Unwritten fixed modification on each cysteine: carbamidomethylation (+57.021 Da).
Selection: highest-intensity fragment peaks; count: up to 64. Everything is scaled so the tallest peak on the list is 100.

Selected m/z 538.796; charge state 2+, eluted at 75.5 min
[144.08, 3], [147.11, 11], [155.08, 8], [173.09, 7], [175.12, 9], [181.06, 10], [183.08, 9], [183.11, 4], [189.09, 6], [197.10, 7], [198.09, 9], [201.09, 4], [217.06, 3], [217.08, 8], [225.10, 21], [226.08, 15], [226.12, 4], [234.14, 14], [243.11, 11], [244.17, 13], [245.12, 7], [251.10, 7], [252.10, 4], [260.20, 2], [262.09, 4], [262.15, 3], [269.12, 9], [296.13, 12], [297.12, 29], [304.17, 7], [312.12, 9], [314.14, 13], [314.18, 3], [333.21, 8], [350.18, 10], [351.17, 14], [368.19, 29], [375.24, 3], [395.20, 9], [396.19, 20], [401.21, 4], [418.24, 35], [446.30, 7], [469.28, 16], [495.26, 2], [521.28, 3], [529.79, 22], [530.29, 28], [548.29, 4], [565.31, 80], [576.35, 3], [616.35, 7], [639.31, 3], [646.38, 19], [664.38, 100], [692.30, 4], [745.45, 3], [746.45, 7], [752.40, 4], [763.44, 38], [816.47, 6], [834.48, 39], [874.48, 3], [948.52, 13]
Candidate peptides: {"QNAVVFGVSR": 0.99}
Formula: C47H77N15O14; Monoisotopic mass: 1075.5774 Da; Share of listed intensity explained: 63%; From protein: thioredoxin-dependent peroxiredoxin (B9G79_10015, A0A1Z3N8U6); Residues: 64-73; Species: Bdellovibrio bacteriovorus; Order not fixed by the main ion series: G7-V8
Peak labels:
y1: 175.12
b2-H2O: 225.10
b2-NH3: 226.08
b2: 243.11
y2-NH3: 245.12
y2: 262.15
b3-H2O: 296.13
b3-NH3: 297.12
int VFG: 304.17
b3: 314.14
b4-H2O: 395.20
b4-NH3: 396.19
y4: 418.24
b5-NH3: 495.26
precursor-H2O 2+: 529.79
precursor-H2O 2+ M+1: 530.29
y5-NH3: 548.29
y5: 565.31
y6: 664.38
y7: 763.44
y8-H2O: 816.47
y8: 834.48
y9: 948.52

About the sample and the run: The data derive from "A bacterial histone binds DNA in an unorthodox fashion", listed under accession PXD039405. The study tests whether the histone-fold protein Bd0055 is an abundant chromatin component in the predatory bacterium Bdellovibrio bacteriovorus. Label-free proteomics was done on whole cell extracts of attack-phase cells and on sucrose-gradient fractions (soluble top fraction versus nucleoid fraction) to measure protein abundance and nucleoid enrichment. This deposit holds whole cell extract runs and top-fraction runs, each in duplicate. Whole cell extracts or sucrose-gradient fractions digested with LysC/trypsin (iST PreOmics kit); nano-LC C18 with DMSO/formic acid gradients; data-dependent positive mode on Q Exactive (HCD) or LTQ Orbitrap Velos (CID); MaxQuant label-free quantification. The sample: organism: Bdellovibrio bacteriovorus; material: cells; extract: whole cell extract; method: Q Exactive, HCD, 120 min gradient. Proteins were proteolysed with trypsin. The spectra were recorded with HCD fragmentation.